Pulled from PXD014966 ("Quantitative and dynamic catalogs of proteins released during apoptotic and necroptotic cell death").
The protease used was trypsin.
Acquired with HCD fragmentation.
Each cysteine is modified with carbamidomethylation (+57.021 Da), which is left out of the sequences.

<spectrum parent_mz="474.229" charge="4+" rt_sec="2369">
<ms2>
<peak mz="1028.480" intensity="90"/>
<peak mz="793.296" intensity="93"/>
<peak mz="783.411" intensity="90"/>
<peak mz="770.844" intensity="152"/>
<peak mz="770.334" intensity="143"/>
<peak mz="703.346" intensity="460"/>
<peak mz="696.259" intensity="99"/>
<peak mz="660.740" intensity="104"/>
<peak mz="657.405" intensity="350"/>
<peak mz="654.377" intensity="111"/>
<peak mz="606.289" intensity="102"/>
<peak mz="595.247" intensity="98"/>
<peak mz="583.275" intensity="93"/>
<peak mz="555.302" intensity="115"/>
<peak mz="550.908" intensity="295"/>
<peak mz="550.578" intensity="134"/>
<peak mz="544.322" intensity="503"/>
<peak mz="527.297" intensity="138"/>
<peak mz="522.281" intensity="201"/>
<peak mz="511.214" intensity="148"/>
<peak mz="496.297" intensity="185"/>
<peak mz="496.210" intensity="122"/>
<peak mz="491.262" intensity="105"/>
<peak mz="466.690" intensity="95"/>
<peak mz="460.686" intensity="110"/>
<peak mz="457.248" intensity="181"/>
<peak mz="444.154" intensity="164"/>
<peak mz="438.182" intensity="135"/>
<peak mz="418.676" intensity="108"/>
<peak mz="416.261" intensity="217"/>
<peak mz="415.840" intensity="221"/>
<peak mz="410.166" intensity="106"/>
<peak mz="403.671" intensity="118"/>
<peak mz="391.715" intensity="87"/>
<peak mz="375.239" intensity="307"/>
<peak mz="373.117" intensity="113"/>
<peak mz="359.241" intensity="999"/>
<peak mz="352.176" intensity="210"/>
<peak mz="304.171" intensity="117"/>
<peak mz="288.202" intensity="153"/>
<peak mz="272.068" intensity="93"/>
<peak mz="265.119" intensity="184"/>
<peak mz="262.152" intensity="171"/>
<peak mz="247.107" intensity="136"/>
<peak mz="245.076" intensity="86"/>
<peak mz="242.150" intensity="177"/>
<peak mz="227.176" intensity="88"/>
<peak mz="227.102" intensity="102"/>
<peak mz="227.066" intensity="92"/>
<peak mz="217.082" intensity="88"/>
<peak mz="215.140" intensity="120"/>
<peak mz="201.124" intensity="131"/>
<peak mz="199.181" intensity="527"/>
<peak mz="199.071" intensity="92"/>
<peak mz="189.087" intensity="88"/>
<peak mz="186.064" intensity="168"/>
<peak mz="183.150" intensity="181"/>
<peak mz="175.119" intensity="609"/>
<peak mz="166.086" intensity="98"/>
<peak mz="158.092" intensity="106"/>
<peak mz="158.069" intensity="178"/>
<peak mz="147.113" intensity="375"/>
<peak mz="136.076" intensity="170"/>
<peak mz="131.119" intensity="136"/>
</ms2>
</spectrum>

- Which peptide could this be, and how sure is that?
  LLQCVDHSTHPDCALK
How sure: 0.99

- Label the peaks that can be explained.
  y1 147.11 | a2 199.18 | b2 227.18 | y6^2 352.18 | y4 491.26 | y10^2 583.28 | y5 606.29 | y6 703.35 | y13^2 770.33 | y9 1028.48

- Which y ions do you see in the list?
  y1, y4, y5, y6, y9, y10 and y13.